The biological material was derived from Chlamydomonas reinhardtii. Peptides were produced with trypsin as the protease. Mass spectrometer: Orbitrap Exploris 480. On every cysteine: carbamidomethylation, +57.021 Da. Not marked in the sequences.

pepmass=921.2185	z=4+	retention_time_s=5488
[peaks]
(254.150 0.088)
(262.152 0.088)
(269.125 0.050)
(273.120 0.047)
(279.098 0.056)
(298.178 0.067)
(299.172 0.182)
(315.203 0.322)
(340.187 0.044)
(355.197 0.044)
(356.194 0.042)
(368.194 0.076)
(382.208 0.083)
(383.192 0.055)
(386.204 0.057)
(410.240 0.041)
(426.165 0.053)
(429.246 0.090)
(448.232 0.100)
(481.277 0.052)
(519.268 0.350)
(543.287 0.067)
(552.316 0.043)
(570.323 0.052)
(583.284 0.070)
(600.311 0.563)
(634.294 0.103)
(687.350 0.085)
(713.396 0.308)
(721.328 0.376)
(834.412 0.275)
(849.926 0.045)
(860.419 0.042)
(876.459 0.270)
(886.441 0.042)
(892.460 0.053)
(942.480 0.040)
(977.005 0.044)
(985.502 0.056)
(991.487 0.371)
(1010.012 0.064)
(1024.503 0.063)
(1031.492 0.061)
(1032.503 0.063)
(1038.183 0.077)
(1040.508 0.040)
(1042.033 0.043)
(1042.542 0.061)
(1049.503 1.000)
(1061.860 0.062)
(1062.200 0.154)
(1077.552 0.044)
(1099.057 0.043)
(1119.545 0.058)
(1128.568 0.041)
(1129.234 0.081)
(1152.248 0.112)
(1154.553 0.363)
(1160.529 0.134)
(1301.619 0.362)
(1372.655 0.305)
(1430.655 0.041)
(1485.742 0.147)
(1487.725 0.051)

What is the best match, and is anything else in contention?
VQASLAEGASLSDAWSRIPEKLAFYDYIGNNPAK (secure, 99%)

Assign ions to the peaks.
600.31 y6
991.49 y9
1154.55 y10
1301.62 y11
315.20 y3
713.40 y7
1372.66 y12
876.46 y8
299.17 b3
1062.20 y29+++ isotope
1485.74 y13
1152.25 y32+++
429.25 y4
1038.18 y28+++
368.19 b4-H2O
583.28 y6-NH3
298.18 y3-NH3
543.29 y5
1061.86 y29+++
386.20 b4
279.10 int. YD
426.17 int. FYD
481.28 b5-H2O
570.32 b6
340.19 int. IPE
977.01 y17++
355.20 int. PEK
1099.06 b21++
552.32 b6-H2O
1128.57 y31+++